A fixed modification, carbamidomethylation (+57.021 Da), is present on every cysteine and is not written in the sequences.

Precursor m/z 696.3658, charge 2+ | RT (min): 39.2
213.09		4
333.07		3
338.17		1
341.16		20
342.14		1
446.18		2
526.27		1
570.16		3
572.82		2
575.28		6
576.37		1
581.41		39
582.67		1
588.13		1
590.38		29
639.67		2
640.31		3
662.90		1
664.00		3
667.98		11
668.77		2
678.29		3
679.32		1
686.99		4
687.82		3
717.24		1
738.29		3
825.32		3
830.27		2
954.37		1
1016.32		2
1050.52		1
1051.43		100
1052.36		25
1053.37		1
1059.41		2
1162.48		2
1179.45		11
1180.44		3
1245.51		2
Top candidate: IVQPESYELWK
Chance of being right: 99%
Monoisotopic mass: 1390.7133 Da
Error: +2.7 ppm
Cleavages seen: 9 of 10
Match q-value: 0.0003
Order taken from the database: P4-E5
Ions assigned:
333.07 y_2
446.18 y_3
575.28 y_4
738.29 y_5
825.32 y_6
1051.43 y_8
1179.45 y_9
590.38 y_9^2+
640.31 y_10^2+
213.09 b_2
341.16 b_3
1059.41 b_9
1245.51 b_10
581.41 y_9-H2O^2+
576.37 y_4 M+1
1052.36 y_8 M+1
1180.44 y_9 M+1

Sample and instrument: Experimental condition: run type: standard; material: synthetic tryptic peptide pool. The instrument was Orbitrap Fusion ETD, and the fragmentation method was CID. MS2 resolution: low (0.5 m/z tolerance). Origin: chemical peptide synthesis.